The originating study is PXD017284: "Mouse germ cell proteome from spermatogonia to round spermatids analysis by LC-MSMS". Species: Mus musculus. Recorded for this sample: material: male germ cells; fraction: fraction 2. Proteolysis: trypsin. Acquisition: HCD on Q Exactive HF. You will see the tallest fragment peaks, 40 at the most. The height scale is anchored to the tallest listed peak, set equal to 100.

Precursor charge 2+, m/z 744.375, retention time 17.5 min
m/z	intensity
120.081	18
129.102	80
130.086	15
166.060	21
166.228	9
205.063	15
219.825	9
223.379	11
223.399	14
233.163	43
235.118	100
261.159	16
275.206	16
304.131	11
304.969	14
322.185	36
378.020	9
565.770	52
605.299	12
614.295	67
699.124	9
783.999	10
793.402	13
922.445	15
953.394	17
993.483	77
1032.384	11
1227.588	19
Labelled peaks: 275.206 (y2), 793.402 (y7), 922.445 (y8), 993.483 (y9), 565.770 (y10++), 1227.588 (y11), 614.295 (y11++), 261.159 (b2), 129.102 (y1-H2O), 130.086 (y1-NH3), 605.299 (y11-H2O++), 233.163 (a2), 235.118 (int. PH), 120.081 (Imm-F)
Rank 1: IFPHAETSQSDKK (99%)
Mods: none
Chemical formula: C65H102N18O22
Calculated mass: 1486.7416 Da
Explained intensity: 74%
Backbone bonds with an ion: 6 of 12
Source protein: ATPase family, AAA domain containing 2B (Atad2b, A0A1W2P7J4)
Location: 121-133
Species: Mus musculus
Precursor neutral mass: 1486.735 Da